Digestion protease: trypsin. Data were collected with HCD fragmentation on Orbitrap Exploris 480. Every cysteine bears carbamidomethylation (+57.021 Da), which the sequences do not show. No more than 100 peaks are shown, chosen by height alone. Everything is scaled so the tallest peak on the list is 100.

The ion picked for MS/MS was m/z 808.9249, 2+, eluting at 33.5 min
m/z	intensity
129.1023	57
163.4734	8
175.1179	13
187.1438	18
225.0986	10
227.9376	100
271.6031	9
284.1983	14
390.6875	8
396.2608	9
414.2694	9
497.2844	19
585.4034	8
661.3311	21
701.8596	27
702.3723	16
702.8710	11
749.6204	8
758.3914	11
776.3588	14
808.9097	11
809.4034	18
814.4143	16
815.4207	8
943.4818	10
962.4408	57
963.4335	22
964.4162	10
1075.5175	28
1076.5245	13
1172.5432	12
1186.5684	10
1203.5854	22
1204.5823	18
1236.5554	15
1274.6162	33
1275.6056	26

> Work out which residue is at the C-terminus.
Arginine (R).

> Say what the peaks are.
175.1179 y1+ +R | 661.3311 y6+ | 776.3588 y7+ +D | 962.4408 y8+ +W | 1075.5175 y9+ +I | 1203.5854 y10+ +Q | 1274.6162 y11+ +A | 701.8596 y12++ +K | 758.3914 y13++ +I | 414.2694 b4+ | 1186.5684 y10-NH3+ | 396.2608 b4-H2O+ | 187.1438 a2+ | 1076.5245 y9+ isotope | 1204.5823 y10+ isotope

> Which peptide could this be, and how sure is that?
TIKAQIWDTAGQER
ID confidence: 0.99
Could also be: n/a

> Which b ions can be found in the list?
b4.

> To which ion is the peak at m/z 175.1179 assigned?
Identity of m/z 175.1179: y1+ - the last residue (R), charge 1+.

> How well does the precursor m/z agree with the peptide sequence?
The computed m/z is 808.9232; the error is therefore +2.1 ppm.

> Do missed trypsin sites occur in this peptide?
After K3; 1 in total.